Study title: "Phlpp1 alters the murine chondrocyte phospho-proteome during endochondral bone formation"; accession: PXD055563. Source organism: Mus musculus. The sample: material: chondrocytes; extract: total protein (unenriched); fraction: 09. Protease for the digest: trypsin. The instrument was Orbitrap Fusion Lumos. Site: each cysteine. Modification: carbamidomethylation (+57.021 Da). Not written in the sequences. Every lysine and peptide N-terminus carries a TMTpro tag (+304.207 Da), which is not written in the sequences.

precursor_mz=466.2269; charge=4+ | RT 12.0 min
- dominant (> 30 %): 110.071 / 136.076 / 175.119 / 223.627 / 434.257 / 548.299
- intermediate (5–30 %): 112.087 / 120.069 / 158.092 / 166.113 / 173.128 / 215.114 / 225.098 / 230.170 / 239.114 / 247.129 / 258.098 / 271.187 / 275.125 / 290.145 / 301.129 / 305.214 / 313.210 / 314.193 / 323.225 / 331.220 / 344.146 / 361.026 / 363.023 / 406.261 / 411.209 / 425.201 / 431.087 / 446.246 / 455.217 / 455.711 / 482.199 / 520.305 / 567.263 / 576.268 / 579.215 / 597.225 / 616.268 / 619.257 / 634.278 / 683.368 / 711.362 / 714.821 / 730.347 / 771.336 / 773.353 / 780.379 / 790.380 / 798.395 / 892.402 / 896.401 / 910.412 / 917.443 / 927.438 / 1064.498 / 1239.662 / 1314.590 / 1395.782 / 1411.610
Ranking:
  ENYSHHTQDDRR (confidence 0.99)
Mods: only the fixed ones | Chemical formula: C70[13C]7H117N25[15N]2O27 | Calculated monoisotopic mass: 1860.8788 Da | Precursor mass error: -0.2 ppm | Matched intensity: 80% | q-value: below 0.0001 | Taxon: Mus musculus | Precursor neutral mass: 1860.878 Da | Order not fixed by the main ion series: T7-D9
Assignments: 110.071 -> H immonium, 112.087 -> R-NH3 immonium, 136.076 -> Y immonium, 158.092 -> y1-NH3, 166.113 -> y2++, 175.119 -> y1, 215.114 -> y3-NH3++, 223.627 -> y3++, 225.098 -> int. SH, 239.114 -> int. HT, 247.129 -> int. HH-CO, 275.125 -> int. HH, 305.214 -> cleaved tag, 313.210 -> y2-H2O, 314.193 -> y2-NH3, 331.220 -> y2, 406.261 -> a1, 434.257 -> b1, 446.246 -> y3, 455.217 -> y7-H2O++, 455.711 -> y7-NH3++, 482.199 -> int. HTQD, 520.305 -> a2, 548.299 -> b2, 567.263 -> y9-H2O++, 576.268 -> y9++, 683.368 -> a3, 711.362 -> b3, 714.821 -> y11++, 773.353 -> y6-NH3, 780.379 -> b4-H2O, 790.380 -> y6, 798.395 -> b4, 910.412 -> y7-NH3, 917.443 -> b5-H2O, 927.438 -> y7, 1064.498 -> y8, 1314.590 -> y10, 1411.610 -> y11-NH3